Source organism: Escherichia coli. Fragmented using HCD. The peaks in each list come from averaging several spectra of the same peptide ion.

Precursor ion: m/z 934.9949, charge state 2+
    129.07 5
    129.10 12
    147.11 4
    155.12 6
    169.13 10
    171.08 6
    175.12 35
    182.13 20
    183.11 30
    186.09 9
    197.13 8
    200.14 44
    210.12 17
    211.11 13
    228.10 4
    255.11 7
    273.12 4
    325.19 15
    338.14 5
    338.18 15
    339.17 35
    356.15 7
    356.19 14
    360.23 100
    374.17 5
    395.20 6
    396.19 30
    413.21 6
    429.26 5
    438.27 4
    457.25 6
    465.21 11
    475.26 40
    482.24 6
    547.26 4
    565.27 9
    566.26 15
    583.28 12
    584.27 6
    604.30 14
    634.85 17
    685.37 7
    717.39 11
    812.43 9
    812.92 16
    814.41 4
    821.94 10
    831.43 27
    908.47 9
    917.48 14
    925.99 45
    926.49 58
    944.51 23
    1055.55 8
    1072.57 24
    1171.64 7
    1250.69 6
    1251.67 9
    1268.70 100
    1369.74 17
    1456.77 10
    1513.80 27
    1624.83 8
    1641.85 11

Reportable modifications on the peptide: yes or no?
Yes - deamidation on N14.

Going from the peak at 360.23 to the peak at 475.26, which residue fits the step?
Between the peaks lies a gap of 115.03, matching asparagine (N) with deamidation, for which the residue mass is 115.03.

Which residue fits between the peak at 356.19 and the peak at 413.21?
A residue mass of 57.02, that of glycine (G), matches the observed gap of 57.02.

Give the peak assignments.
- y1 +R, 175.12
- y3 +GK, 360.23
- y4 +N[Deamidated], 475.26
- y5 +E, 604.30
- y6 +L, 717.39
- y7 +N, 831.43
- y8 +L, 944.51
- y9 +Q, 1072.57
- y10 +V, 1171.64
- y11 +P, 1268.70
- y11++, 634.85
- y12 +T, 1369.74
- y12++, 685.37
- y13 +S, 1456.77
- y14 +G, 1513.80
- y15 +Q, 1641.85
- b3 +QVQ, 356.19
- b4 +G, 413.21
- y4-H2O, 457.25
- y7-NH3, 814.41
- y9-NH3, 1055.55
- y11-H2O, 1250.69
- y11-NH3, 1251.67
- y15-NH3, 1624.83
- y15-H2O++, 812.43
- y15-NH3++, 812.92
- b2-H2O, 210.12
- b2-NH3, 211.11
- b3-H2O, 338.18
- b3-NH3, 339.17
- b4-H2O, 395.20
- b4-NH3, 396.19
- b5-H2O, 482.24
- b6-H2O, 583.28
- a2, 200.14
- precursor-H2O++, 925.99
- precursor-NH3++, 926.49
- internal-PV-CO, 169.13
- internal-QG, 186.09
- internal-PV, 197.13
- internal-QGS-H2O, 255.11
- internal-QGS, 273.12
- internal-PVQ, 325.19
- internal-QGST, 374.17
- internal-PVQL, 438.27

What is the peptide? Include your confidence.
* QVQGSTPVQLNLEN[Deamidated]GKR, 99%

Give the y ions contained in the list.
y1, y3, y4, y5, y6, y7, y8, y9, y10, y11, y12, y13, y14 and y15.

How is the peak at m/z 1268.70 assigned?
m/z 1268.70 is y11: the last 11 residues (PVQLNLENGKR), charge 1+.

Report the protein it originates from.
Multidrug resistance protein MdtE (mdtE, P37636), residues 233 to 249.

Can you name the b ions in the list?
b3 and b4.